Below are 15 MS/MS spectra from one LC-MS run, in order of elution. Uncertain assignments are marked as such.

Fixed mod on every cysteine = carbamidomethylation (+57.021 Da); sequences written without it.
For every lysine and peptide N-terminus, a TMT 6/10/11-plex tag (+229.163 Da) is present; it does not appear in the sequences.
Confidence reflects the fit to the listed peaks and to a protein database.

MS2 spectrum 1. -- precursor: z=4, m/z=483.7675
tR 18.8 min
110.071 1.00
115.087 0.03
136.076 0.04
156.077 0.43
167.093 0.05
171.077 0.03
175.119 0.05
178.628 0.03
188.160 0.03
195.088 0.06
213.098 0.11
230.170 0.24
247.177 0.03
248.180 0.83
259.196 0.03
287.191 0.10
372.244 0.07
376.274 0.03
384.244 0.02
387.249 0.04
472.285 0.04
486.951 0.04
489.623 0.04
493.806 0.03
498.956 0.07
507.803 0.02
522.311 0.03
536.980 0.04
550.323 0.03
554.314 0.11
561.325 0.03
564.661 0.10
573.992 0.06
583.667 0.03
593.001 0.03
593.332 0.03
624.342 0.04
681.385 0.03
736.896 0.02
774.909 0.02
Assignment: unknown

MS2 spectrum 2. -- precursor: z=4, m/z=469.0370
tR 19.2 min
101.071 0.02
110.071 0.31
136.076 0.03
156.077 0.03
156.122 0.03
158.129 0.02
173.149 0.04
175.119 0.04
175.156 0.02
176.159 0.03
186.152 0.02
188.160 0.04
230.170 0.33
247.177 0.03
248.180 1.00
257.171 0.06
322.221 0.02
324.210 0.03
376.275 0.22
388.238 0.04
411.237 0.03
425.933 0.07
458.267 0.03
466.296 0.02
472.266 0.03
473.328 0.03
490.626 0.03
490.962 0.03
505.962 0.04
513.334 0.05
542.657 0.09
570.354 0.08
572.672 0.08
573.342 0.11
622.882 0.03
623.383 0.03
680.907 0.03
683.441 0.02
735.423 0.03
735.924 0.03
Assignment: none found

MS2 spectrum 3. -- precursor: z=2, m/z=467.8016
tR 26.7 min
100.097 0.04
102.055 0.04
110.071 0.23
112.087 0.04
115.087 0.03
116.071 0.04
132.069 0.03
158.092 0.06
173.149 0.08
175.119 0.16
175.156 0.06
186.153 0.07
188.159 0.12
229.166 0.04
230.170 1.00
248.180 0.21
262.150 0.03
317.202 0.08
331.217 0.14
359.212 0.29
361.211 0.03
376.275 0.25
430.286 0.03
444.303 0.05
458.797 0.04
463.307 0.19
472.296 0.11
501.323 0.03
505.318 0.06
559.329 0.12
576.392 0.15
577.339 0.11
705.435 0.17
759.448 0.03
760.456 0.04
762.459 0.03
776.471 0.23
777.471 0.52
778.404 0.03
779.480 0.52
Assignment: unassigned

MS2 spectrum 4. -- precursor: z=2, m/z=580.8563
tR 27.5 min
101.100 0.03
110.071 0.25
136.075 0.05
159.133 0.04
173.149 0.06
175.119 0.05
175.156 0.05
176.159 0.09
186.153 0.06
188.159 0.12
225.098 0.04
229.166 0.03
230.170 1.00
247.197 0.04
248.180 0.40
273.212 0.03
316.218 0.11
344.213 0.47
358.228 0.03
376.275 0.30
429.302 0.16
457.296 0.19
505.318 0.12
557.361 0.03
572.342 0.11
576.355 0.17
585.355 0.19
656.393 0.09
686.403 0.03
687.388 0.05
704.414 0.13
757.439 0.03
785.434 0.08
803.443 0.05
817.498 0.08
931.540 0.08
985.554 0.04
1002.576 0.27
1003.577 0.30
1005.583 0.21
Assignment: unassigned

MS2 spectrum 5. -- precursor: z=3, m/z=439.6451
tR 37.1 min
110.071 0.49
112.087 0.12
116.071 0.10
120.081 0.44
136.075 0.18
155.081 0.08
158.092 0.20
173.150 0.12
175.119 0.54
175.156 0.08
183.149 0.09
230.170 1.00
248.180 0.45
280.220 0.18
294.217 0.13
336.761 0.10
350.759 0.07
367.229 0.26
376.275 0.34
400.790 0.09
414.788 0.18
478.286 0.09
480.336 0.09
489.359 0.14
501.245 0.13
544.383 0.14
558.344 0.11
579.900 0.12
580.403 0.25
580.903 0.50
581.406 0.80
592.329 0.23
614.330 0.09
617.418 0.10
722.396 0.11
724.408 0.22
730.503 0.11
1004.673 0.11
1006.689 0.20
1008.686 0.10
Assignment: unknown

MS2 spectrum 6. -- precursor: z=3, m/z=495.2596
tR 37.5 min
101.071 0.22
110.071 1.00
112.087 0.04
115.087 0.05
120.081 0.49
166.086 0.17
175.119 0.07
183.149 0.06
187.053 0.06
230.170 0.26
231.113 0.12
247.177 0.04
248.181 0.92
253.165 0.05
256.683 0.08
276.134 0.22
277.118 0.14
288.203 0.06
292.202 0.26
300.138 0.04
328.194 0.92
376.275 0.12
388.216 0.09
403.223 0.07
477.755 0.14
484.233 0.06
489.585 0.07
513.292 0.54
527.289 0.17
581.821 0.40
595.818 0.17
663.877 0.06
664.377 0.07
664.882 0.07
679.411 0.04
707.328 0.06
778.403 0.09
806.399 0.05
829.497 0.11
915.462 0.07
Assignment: unknown

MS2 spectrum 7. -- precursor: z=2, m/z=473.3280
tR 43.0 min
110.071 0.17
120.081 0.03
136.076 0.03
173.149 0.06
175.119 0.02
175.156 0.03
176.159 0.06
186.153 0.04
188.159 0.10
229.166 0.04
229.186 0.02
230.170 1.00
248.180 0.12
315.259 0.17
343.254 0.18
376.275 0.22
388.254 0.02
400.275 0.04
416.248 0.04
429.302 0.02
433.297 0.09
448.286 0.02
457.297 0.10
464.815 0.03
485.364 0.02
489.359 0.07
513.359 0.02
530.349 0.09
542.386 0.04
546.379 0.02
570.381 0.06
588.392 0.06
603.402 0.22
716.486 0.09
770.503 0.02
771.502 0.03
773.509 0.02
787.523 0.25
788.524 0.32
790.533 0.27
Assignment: no peptide assigned

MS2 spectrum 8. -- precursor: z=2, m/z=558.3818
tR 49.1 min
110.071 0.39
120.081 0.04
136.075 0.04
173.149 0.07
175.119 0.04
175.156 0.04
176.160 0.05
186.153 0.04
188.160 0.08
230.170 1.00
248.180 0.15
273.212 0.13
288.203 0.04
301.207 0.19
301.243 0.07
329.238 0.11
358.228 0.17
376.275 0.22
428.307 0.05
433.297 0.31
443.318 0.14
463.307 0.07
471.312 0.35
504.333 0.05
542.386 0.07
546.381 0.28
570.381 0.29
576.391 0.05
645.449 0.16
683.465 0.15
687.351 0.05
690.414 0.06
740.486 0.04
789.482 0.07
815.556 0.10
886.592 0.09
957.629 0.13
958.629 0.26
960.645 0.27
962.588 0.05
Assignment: AGLVIGK
Reliability: 0.85
Other contenders: none
PTMs: only the fixed ones
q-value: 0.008
Residues whose order the peaks leave open: none
Peaks accounted for: 230.170 [whole tag] | 471.312 [b(3)] | 433.297 [y(2)] | 570.381 [b(4)] | 546.381 [y(3)] | 376.275 [y(1)] | 301.207 [b(1)] | 358.228 [b(2)] | 645.449 [y(4)] | 683.465 [b(5)] | 443.318 [a(3)] | 273.212 [a(1)] | 815.556 [y(6)] | 542.386 [a(4)] | 740.486 [b(6)]

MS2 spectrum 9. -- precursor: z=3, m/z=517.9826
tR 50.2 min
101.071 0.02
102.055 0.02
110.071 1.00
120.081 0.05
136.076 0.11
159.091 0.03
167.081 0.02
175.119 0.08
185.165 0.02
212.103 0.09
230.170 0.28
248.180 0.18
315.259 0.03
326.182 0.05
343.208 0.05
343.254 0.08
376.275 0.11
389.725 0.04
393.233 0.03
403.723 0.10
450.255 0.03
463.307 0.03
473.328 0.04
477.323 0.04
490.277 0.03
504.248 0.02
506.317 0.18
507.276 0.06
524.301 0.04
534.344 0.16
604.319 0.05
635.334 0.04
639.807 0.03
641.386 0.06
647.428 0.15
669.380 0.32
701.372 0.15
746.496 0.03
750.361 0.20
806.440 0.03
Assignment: LYYHVIGTK
Reliability: 0.99
Other contenders: none
PTMs: only the fixed ones
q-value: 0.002
From protein: Prolyl endopeptidase (LOC100708802, A0A669C126)
Residues whose order the peaks leave open: none
Peaks accounted for: 110.071 [immonium H] | 669.380 [b(3)] | 230.170 [whole tag] | 506.317 [b(2)] | 534.344 [y(3)] | 647.428 [y(4)] | 136.076 [immonium Y] | 376.275 [y(1)] | 403.723 [b(4)^2] | 343.254 [b(1)] | 641.386 [a(3)] | 477.323 [y(2)] | 806.440 [b(4)] | 315.259 [a(1)] | 746.496 [y(5)]
Apparently also in the isolation window: YGGQDVPNFPAR, charge 3, m/z 517.27; its peaks: 175.119 [y(1)] | 343.208 [y(3)] | 450.255 [b(2)] | 490.277 [y(4)] | 507.276 [b(3)] | 604.319 [y(5)] | 635.334 [b(4)] | 701.372 [y(6)] | 750.361 [b(5)]

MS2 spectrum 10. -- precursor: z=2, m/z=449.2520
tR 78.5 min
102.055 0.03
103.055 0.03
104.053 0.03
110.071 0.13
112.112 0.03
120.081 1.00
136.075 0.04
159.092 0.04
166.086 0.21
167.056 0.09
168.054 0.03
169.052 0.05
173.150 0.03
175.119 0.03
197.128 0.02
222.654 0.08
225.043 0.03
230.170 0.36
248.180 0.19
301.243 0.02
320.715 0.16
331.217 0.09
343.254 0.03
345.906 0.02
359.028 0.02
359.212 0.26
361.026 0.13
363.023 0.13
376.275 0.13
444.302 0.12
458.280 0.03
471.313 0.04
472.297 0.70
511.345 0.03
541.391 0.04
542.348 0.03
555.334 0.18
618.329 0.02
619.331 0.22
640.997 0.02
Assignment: none found

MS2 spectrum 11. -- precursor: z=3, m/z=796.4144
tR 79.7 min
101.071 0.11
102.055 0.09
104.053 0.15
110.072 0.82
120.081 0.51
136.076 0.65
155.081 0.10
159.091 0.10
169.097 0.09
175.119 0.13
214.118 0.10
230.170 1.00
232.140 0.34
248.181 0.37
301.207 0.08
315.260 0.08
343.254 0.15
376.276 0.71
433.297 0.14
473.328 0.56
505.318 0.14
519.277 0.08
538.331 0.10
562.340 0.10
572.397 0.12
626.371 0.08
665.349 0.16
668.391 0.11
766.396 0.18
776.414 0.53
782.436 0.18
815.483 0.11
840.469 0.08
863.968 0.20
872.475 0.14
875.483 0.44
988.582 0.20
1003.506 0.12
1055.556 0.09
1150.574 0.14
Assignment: NLGFDVILYNDQTCEK
Reliability: 0.90
Other contenders: none
PTMs: only the fixed ones
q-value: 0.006
From protein: Caspase 7, apoptosis-related cysteine peptidase (CASP7, A0A669EKX7)
Residues whose order the peaks leave open: N1-D5, I7-Q12
Peaks accounted for: 230.170 [whole tag] | 376.276 [y(1)] | 136.076 [immonium Y] | 776.414 [b(5)] | 120.081 [immonium F] | 875.483 [b(6)] | 766.396 [y(4)] | 665.349 [y(3)] | 505.318 [y(2)] | 101.071 [immonium Q] | 102.055 [immonium E]

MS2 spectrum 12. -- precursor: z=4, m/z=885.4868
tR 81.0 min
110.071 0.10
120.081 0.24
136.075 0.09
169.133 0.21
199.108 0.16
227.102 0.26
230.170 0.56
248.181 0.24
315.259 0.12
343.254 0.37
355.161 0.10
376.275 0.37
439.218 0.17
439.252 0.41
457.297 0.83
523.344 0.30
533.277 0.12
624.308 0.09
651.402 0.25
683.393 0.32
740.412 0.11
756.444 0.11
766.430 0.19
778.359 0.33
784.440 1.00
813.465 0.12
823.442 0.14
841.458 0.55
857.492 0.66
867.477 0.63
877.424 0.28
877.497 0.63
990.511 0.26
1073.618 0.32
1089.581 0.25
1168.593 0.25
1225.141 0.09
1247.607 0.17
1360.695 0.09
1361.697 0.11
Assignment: no peptide assigned

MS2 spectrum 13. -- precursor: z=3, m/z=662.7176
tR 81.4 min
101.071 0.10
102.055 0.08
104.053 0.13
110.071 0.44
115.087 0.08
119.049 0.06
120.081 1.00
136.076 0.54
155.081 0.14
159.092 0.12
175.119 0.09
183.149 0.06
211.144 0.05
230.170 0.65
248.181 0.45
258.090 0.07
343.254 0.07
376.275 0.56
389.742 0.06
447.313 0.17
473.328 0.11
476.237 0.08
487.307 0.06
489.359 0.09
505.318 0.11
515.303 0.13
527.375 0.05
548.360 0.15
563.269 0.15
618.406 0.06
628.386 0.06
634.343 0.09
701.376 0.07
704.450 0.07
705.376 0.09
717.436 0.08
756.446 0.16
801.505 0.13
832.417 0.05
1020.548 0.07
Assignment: LSSLSFSSFPGVTAK
Reliability: 0.90
Other contenders: none
PTMs: only the fixed ones
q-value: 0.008
From protein: Transmembrane p24 trafficking protein 8 (TMED8, I3KWB6)
Residues whose order the peaks leave open: S2-S5, F6-F9, G11-V12
Peaks accounted for: 120.081 [immonium F] | 230.170 [whole tag] | 376.275 [y(1)] | 447.313 [y(2)] | 548.360 [y(3)] | 801.505 [y(6)] | 717.436 [b(5)] | 343.254 [b(1)] | 1020.548 [b(8)-H2O] | 704.450 [y(5)]

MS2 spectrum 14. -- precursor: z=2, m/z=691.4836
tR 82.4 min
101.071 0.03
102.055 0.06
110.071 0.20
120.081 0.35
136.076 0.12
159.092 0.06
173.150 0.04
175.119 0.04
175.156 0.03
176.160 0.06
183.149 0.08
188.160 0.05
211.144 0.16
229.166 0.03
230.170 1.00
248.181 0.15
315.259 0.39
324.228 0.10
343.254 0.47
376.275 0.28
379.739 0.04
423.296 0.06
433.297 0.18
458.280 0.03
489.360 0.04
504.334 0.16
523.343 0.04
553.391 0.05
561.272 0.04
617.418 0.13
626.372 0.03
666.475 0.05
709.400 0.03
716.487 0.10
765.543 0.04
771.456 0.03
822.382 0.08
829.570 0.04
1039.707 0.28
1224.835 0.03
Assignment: IIPILQVK
Reliability: 0.45
Other contenders: none
Peaks accounted for: 230.170 [whole tag] | 343.254 [b(1)] | 315.259 [a(1)] | 376.275 [y(1)] | 1039.707 [y(7)] | 716.487 [y(4)] | 324.228 [internal IPI] | 666.475 [b(4)] | 553.391 [b(3)] | 829.570 [y(5)] | 101.071 [immonium Q]

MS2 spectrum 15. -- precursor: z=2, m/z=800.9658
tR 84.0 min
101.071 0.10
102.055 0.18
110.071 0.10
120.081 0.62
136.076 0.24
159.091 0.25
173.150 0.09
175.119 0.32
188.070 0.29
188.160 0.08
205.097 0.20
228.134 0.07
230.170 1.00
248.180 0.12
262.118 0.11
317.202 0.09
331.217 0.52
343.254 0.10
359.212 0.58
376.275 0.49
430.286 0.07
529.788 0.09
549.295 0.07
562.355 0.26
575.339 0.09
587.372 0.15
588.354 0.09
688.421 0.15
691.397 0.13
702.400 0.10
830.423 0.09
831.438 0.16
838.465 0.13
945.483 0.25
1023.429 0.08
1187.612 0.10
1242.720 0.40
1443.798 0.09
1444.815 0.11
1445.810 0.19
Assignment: EPSTWITALVVR
Reliability: 0.60
Other contenders: none
Peaks accounted for: 230.170 [whole tag] | 359.212 [b(1)] | 331.217 [a(1)] | 1242.720 [y(11)] | 175.119 [y(1)] | 159.091 [immonium W] | 102.055 [immonium E] | 830.423 [b(5)]

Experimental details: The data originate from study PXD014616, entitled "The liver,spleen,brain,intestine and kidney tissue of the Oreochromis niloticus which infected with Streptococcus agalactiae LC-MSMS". Sample source (organism): Oreochromis niloticus niloticus. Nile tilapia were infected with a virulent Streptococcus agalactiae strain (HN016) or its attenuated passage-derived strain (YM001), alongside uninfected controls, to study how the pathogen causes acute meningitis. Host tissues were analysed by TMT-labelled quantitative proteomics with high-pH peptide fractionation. Recorded for this sample: fraction: 10. Proteins were digested with trypsin. These are HCD spectra acquired on Q Exactive.